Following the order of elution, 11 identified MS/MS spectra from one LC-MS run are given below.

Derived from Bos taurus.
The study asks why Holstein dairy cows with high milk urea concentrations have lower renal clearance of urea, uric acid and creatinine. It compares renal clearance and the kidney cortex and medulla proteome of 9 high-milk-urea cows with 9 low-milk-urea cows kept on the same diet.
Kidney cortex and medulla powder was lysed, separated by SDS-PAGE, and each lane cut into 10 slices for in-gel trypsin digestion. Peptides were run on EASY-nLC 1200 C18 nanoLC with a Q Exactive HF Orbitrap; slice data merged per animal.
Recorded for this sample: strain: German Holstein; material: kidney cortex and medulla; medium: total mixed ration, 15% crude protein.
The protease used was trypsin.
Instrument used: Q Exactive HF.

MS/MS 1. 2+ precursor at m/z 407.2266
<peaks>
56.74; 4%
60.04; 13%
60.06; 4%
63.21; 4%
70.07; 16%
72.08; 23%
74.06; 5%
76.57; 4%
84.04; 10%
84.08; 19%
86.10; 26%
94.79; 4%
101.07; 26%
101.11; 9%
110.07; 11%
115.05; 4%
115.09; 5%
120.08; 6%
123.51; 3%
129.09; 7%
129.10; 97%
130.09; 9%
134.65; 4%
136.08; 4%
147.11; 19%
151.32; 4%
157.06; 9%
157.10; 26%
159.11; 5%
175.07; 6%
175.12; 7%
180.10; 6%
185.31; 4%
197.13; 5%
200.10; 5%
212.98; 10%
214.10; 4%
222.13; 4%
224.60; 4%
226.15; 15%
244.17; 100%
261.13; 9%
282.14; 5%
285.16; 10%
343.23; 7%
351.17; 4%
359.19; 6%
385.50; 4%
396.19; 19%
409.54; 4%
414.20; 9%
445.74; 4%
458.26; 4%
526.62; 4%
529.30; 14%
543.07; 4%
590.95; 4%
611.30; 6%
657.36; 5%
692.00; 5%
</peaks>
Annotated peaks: y1 +K 147.11, y2 +P 244.17, y3 +D 359.19, y4 +V 458.26, y5 +A 529.30, y6 +Q 657.36, b2 +GV 157.10, b3 +Q 285.16, y1-NH3 130.09, y2-H2O 226.15, a2 129.10, QA internal 200.10, QAVD internal 414.20, imm(P) 70.07, imm(V) 72.08, imm(Q-NH3) 84.04, imm(K-NH3) 84.08, imm(Q) 101.07, imm(K) 101.11
Interpretation: GVQAVDPK
Chance of being right: 99%
Molecular formula: C35H60N10O12; Error: -0.7 ppm; Share of listed intensity explained: 63%; Protein match: Serine hydroxymethyltransferase, mitochondrial (SHMT2, Q3SZ20); Protein positions: 295-302; Order taken from the database: G1-V2

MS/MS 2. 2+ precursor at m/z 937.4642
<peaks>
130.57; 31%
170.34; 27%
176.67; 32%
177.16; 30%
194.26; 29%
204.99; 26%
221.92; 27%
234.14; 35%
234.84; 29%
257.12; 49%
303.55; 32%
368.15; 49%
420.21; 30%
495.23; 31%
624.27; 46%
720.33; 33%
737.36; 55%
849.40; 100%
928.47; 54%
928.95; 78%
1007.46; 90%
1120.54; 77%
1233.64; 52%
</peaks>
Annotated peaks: y2 +SK 234.14, y4 +AD 420.21, y9 849.40, y11 +AS 1007.46, y12 +L 1120.54, y13 +L 1233.64, b2 +QQ 257.12, b3-NH3 368.15, b4-H2O 495.23, b5-NH3 624.27, b6-NH3 737.36, parent-H2O^2+ 928.47, parent-NH3^2+ 928.95
Interpretation: QQQQQLLASPTSGSADSK
Chance of being right: 90%
Molecular formula: C76H128N24O31; Error: -2.1 ppm; Share of listed intensity explained: 72%; Protein match: Exportin-4 (XPO4, F1MVW4); Protein positions: 514-531; Order taken from the database: A8-S9, P10-S14, A15-D16, S17-K18

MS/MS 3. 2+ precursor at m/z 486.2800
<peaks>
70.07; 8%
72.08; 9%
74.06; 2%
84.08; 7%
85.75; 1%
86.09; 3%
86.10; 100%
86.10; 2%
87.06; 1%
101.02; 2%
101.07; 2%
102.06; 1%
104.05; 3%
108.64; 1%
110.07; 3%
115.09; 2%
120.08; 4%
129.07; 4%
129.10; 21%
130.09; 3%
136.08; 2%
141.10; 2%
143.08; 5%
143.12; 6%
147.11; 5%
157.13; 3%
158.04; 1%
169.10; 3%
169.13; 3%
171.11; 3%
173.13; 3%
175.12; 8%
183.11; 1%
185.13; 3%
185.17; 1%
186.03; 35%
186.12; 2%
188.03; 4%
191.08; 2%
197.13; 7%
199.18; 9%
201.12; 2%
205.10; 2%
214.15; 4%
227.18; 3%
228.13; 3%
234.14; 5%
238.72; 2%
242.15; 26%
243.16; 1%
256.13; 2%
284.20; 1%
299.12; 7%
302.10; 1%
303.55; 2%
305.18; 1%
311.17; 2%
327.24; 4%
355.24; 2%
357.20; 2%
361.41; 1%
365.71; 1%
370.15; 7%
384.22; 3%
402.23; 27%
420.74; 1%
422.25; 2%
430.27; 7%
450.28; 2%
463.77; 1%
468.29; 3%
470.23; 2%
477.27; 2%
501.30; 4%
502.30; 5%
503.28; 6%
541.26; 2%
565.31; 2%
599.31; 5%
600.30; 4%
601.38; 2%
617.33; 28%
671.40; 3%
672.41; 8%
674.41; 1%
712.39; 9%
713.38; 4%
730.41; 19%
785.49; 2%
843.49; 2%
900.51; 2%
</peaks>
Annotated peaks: y1 +K 147.11, y3 +GT 305.18, y4 +P 402.23, y5 +T 503.28, y6 +N 617.33, y7 +L 730.41, y8 +L 843.49, y8^2+ 422.25, b2 +AG 129.07, b3 +L 242.15, b4 +L 355.24, y1-H2O 129.10, y1-NH3 130.09, y4-H2O 384.22, y6-H2O 599.31, y6-NH3 600.30, y7-NH3 713.38, y7-NH3^2+ 357.20, a2 101.07, a3 214.15, a4 327.24, parent-H2O^2+ 477.27, GL-CO internal 143.12, GL internal 171.11, LL-CO internal 199.18, LL internal 227.18, LN internal 228.13, TPG internal 256.13, GLL internal 284.20, imm(P) 70.07, imm(T) 74.06, imm(K-NH3) 84.08, imm(L/I) 86.10, imm(N) 87.06, b3 13C 243.16
Interpretation: AGLLNTPGTK
Chance of being right: 99%
Molecular formula: C42H74N12O14; Error: +0.7 ppm; Share of listed intensity explained: 62%; Protein match: Protein VAC14 homolog (VAC14, A2VE70); Protein positions: 504-513; Order taken from the database: A1-G2, G8-T9

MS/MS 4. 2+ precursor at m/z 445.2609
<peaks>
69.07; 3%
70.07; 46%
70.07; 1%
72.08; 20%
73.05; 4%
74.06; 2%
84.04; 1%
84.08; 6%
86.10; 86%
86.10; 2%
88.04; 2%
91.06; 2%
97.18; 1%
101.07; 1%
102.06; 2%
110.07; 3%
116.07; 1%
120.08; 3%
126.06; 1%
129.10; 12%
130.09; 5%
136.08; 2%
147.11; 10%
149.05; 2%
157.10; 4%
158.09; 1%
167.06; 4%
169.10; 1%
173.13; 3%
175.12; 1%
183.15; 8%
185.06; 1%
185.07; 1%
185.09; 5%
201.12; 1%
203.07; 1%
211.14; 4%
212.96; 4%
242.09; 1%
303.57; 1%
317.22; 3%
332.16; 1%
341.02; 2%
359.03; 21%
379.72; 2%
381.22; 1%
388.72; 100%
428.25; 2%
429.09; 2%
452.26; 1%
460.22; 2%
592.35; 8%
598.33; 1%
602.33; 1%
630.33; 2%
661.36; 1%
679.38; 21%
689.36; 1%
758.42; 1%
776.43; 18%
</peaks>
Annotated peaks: y1 +K 147.11, y3 +GL 317.22, y5 +FQ 592.35, y6 +S 679.38, y7 +P 776.43, y7^2+ 388.72, b2 +IP 211.14, b6 630.33, y1-H2O 129.10, y1-NH3 130.09, y4-NH3 428.25, y6-H2O 661.36, y7-H2O 758.42, y7-H2O^2+ 379.72, a2 183.15, a6 602.33, PS-CO internal 157.10, PS internal 185.09, PSF internal 332.16, PSFQ internal 460.22, imm(P) 70.07, imm(Q-NH3) 84.04, imm(K-NH3) 84.08, imm(L/I) 86.10, imm(Q) 101.07, imm(F) 120.08
Interpretation: IPSFQGLK
Chance of being right: 99%
Molecular formula: C42H68N10O11; Error: +0.4 ppm; Share of listed intensity explained: 78%; Protein match: N-acetylneuraminate lyase (NPL, Q29RY9); Protein positions: 166-173; Order taken from the database: F4-Q5

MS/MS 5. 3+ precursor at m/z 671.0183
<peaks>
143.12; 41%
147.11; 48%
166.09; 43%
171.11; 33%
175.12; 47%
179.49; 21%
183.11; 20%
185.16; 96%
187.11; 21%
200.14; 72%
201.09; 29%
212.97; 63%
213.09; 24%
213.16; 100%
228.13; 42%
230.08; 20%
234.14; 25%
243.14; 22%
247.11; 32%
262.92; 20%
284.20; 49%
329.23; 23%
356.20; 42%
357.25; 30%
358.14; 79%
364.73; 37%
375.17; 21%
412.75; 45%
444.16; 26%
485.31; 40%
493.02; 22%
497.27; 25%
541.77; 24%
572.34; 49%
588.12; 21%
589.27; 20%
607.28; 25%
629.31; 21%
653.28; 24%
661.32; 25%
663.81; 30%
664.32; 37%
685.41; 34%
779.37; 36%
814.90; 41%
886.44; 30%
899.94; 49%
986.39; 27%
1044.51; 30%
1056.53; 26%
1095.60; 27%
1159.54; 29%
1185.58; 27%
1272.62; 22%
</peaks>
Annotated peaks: y1 +K 147.11, y2 +S 234.14, y8 886.44, y10 +GL 1056.53, y11 +E 1185.58, y15^2+ 779.37, y16^2+ +A 814.90, y18^2+ +AV 899.94, b2 +LV 213.16, b3 +A 284.20, a2 185.16, VAG internal 228.13
Interpretation: LVAVAGESVEGLGHEETVSK
Chance of being right: 90%
Molecular formula: C86H143N23O32; Error: +3.0 ppm; Share of listed intensity explained: 30%; Protein match: Na(+)/H(+) exchange regulatory cofactor NHE-RF4 (NHERF4, F6PWA6); Protein positions: 338-357; Order taken from the database: L1-V2, G6-V9, G11-L12, G13-V18

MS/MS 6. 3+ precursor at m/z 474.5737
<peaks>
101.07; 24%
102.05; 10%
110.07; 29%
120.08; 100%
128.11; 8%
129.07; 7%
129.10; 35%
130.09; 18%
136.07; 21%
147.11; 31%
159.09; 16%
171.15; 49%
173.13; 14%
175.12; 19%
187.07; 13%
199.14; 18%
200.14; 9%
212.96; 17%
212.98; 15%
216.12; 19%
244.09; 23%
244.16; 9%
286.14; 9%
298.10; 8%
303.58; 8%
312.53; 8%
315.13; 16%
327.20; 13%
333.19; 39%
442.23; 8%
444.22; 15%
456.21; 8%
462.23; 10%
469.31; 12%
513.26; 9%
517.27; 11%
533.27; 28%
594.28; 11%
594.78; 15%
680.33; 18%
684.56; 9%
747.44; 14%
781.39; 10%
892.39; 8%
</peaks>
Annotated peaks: y1 +K 147.11, y2 +W 333.19, y3 +E 462.23, y4 +A 533.27, y5 +F 680.33, y6 +T 781.39, b2 +VV 199.14, b3 +Q 327.20, b4 +D 442.23, b5 +A 513.26, y1-H2O 129.10, y1-NH3 130.09, y3-H2O 444.22, a2 171.15, DA internal 187.07, QD internal 244.09, QDA internal 315.13, imm(Q) 101.07, imm(E) 102.05, imm(F) 120.08, imm(W) 159.09
Interpretation: VVQDAQTFAEWK
Chance of being right: 99%
Molecular formula: C65H96N16O20; Error: +0.4 ppm; Share of listed intensity explained: 64%; Protein match: Alpha-N-acetylgalactosaminidase (NAGA, Q58DH9); Protein positions: 138-149; Order taken from the database: none

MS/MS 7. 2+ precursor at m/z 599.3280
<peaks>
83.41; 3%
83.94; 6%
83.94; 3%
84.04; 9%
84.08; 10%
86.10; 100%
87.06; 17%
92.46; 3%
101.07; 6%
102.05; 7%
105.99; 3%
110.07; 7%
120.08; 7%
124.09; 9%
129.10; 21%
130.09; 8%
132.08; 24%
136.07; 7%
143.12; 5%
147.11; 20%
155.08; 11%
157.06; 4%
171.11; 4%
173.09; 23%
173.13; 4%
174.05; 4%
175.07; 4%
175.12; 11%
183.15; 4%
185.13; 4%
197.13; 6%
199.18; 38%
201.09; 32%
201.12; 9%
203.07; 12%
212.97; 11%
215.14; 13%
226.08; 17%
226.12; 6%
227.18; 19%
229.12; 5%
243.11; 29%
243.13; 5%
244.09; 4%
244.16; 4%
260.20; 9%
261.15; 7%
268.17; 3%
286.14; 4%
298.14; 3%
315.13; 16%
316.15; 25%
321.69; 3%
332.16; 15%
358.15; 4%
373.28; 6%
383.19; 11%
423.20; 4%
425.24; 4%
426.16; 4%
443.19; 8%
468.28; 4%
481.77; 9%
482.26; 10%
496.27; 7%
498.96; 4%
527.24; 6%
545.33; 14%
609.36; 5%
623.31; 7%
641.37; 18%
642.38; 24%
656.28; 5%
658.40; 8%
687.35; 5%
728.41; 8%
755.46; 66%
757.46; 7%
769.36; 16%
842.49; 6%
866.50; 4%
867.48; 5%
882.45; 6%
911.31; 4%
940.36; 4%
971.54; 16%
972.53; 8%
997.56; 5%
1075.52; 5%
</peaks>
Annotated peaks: y1 +K 147.11, y2 +L 260.20, y3 +I 373.28, y5 +GD 545.33, y7 +PI 755.46, y9 +NQ 997.56, b2 +AE 201.09, b3 +N 315.13, b4 +Q 443.19, y1-H2O 129.10, y1-NH3 130.09, y8-NH3 866.50, b4-NH3 426.16, a2 173.09, PIG internal 268.17, IGD internal 286.14, PIGD internal 383.19, PIGDI internal 496.27, PIGDIL internal 609.36, imm(E-H2O) 84.04, imm(K-NH3) 84.08, imm(L/I) 86.10, imm(N) 87.06, imm(Q) 101.07, imm(E) 102.05
Interpretation: AENQPIGDILK
Chance of being right: 99%
Molecular formula: C52H88N14O18; Error: +1.1 ppm; Share of listed intensity explained: 43%; Protein match: Leucine-rich PPR motif-containing protein, mitochondrial (LRPPRC, A0AAA9SR44); Protein positions: 684-694; Order taken from the database: A1-E2, P5-I6, G7-D8

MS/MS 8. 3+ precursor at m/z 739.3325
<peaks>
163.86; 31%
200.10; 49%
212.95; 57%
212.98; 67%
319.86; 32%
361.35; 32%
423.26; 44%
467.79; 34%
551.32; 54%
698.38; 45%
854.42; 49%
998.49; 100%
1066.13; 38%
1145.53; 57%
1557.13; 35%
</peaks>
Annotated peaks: y3 +YIK 423.26, y4 +Q 551.32, y5 +F 698.38, y8 +DNA 998.49, y9 +M(ox) 1145.53, b2 +AQ 200.10
Interpretation: AQGNQGC(pam)NGGLM(ox)DNAFQYIK
Chance of being right: 90%
Molecular formula: C92H142N28O32S2; Error: -1.3 ppm; Share of listed intensity explained: 48%; Order taken from the database: A1-Q2, G3-L11, D13-A15, Y18-K20

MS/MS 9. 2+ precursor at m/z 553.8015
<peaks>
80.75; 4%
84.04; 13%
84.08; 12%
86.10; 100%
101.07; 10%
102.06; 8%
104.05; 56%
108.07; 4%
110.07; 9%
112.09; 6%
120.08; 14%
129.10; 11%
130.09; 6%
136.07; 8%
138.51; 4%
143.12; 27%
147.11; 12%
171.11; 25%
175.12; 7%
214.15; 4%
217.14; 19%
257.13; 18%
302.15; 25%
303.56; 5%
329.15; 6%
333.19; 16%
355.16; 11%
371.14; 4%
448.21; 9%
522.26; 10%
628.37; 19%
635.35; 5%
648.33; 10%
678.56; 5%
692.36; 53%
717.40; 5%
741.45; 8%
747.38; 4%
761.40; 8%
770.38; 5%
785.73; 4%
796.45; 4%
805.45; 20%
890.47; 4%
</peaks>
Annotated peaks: y1 +K 147.11, y4 +EM(ox)V 522.26, y5 +I 635.35, y6 +G 692.36, y7 +I 805.45, b2 +GL 171.11, b3 +M 302.15, y1-H2O 129.10, y1-NH3 130.09, y6-CH4SO 628.37, y7-CH4SO 741.45, a2 143.12, imm(E-H2O) 84.04, imm(K-NH3) 84.08, imm(L/I) 86.10, imm(E) 102.06, imm(M) 104.05
Interpretation: GLMIGIEM(ox)VK
Chance of being right: 99%
Molecular formula: C48H87N11O14S2; Error: +0.8 ppm; Share of listed intensity explained: 66%; Protein match: Alanine--glyoxylate aminotransferase 2, mitochondrial (AGXT2, Q17QF0); Protein positions: 435-444; Order taken from the database: G1-L2, E7-V9

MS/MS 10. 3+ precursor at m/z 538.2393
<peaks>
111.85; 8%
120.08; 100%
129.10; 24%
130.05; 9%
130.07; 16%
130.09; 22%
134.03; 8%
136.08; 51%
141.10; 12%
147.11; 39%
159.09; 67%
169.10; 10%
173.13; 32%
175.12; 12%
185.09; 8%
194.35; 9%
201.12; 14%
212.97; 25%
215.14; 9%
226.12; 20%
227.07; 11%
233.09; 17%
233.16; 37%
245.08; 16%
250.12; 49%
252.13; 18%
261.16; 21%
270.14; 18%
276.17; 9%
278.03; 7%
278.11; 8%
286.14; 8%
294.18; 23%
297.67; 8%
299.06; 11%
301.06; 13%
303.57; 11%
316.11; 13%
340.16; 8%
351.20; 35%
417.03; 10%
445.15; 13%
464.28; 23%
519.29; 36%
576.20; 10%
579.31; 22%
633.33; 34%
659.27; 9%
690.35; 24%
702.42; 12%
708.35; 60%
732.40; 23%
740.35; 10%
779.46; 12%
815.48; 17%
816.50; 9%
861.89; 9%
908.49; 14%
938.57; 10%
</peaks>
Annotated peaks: y1 +K 147.11, y2 +F 294.18, y3 +G 351.20, y4 +L 464.28, y5 +D 579.31, y6 +E 708.35, b5 576.20, y1-H2O 129.10, y1-NH3 130.09, y2-H2O 276.17, y6-H2O 690.35, a2 233.09, DLG internal 286.14, DEA internal 316.11, imm(F) 120.08
Interpretation: MEDEAESLEDLGFK
Chance of being right: 99%
Molecular formula: C68H105N15O28S; Error: -0.8 ppm; Share of listed intensity explained: 36%; Protein match: Fibrinogen alpha chain (FGA, P02672); Protein positions: 572-585; Order taken from the database: M1-A5, E6-L8

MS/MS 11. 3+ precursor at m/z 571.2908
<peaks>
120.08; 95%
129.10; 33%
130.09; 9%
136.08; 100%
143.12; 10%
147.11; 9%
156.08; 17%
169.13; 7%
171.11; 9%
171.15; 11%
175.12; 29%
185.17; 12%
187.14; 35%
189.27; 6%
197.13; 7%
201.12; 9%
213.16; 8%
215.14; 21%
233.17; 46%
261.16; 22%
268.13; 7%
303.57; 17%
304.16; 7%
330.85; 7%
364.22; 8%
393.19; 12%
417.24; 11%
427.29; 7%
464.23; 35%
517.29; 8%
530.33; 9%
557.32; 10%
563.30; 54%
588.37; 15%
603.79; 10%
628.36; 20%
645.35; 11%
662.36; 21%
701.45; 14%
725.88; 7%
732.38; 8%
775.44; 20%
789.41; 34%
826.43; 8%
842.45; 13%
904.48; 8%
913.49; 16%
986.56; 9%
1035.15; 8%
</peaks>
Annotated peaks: y1 +R 175.12, y2 +E 304.16, y3 +L 417.24, y4 +L 530.33, y5 +D 645.35, y6 +S 732.38, y7 +G 789.41, b2 +TI 215.14, b4 +VL 427.29, b2-H2O 197.13, a2 187.14, imm(Y) 136.08
Interpretation: TIVLMDSYGSDLLER
Chance of being right: 99%
Molecular formula: C74H122N18O26S; Error: +0.4 ppm; Share of listed intensity explained: 30%; Protein match: Long-chain-fatty-acid--CoA ligase (ACSL1, A0AAA9TPD6); Protein positions: 294-308; Order taken from the database: T1-I2, V3-L4, M5-Y8